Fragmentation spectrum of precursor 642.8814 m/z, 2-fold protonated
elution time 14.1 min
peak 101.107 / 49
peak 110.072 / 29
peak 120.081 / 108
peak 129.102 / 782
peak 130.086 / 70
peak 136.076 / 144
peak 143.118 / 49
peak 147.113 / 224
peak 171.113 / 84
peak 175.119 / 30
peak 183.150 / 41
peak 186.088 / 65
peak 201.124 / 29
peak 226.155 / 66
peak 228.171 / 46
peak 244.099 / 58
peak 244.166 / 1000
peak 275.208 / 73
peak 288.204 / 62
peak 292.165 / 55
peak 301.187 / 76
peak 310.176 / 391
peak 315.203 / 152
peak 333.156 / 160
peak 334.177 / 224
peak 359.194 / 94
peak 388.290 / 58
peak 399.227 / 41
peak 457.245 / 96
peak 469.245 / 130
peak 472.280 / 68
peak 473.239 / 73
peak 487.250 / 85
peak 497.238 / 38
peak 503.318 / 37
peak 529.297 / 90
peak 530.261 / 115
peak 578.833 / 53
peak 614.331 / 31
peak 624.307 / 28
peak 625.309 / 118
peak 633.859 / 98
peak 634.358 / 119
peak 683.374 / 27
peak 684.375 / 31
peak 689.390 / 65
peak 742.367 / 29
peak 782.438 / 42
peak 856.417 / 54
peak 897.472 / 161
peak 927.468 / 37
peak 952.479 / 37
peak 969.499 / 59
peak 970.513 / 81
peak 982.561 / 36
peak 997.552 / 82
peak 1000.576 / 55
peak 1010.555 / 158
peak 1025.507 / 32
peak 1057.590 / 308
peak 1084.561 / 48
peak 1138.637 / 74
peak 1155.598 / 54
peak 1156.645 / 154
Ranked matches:
#1 KVGPTIADDIKK	99%
Modifications: none; Theoretical neutral mass: 1283.7449 Da; Precursor mass error: +2.6 ppm; Explained intensity: 38%; Bond coverage: 8 of 11; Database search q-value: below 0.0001; From protein: Multifunctional fusion protein (secD, F0RGC4); Location: 809-820; Residues whose order the peaks leave open: P4-I6, A7-D8
Peak assignments: 101.107 a1, 129.102 y1-H2O, 130.086 y1-NH3, 147.113 y1, 228.171 b2, 275.208 y2, 388.290 y3, 503.318 y4, 529.297 y10++, 578.833 y11++, 634.358 prec-NH3++, 689.390 y6, 782.438 b8, 897.472 b9, 982.561 y9-H2O, 1000.576 y9, 1010.555 b10, 1057.590 y10, 1138.637 b11, 1156.645 y11
Probably co-isolated: KANGELENLPAK [z=2] - 315.203 y3, 856.417 b8, 969.499 b9, 1084.561 y10, 1155.598 y11

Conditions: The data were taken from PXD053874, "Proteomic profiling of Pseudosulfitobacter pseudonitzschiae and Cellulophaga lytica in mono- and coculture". The study's record names Cellulophaga lytica and Pseudosulfitobacter pseudonitzschiae. The sample: material: cells from agar colonies; medium: RMAR agar (1.2% agar). Protein digestion was performed with trypsin. Peptides were fragmented with HCD and the spectra were recorded on Orbitrap Exploris 480.